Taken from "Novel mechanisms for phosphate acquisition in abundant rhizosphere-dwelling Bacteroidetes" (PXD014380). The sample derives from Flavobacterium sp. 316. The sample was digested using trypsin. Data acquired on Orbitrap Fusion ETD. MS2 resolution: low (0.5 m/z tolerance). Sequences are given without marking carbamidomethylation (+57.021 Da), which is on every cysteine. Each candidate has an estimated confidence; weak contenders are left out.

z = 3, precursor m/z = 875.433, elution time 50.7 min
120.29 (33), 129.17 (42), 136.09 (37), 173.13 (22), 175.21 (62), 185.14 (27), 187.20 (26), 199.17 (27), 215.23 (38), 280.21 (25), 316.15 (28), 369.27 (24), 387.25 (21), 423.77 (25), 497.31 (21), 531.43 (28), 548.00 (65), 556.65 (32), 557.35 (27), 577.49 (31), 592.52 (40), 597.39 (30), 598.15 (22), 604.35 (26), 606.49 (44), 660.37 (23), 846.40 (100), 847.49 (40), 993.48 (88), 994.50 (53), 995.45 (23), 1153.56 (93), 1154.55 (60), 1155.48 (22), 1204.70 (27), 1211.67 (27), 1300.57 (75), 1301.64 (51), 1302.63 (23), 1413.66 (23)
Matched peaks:
y1 +R 175.21
y4 +LKD 531.43
y5 +E 660.37
y7 +GE 846.40
y7(2+) 423.77
y8 +F 993.48
y9 +C 1153.56
y9(2+) 577.49
y10 +F 1300.57
y11 +I 1413.66
b2 +VD 215.23
b3 +T 316.15
b4 +A 387.25
b10(2+) 556.65
b11 +V 1211.67
b11(2+) 606.49
b4-18 369.27
b11-18(2+) 597.39
a2 187.20
y8(2+) or b9-18(2+) 497.31
F immonium 120.29
y7 13C 847.49
y8 13C 994.50
y9 13C 1154.55
y10 13C 1301.64
Call: VDTALKHDMTVIFCFGEELKDR
Confidence: very strong
Modified residues: only the fixed ones
Calculated mass: 2623.2774 Da
Matched intensity: 70%
Backbone bonds with an ion: 12 of 21
Neutral mass: 2623.277 Da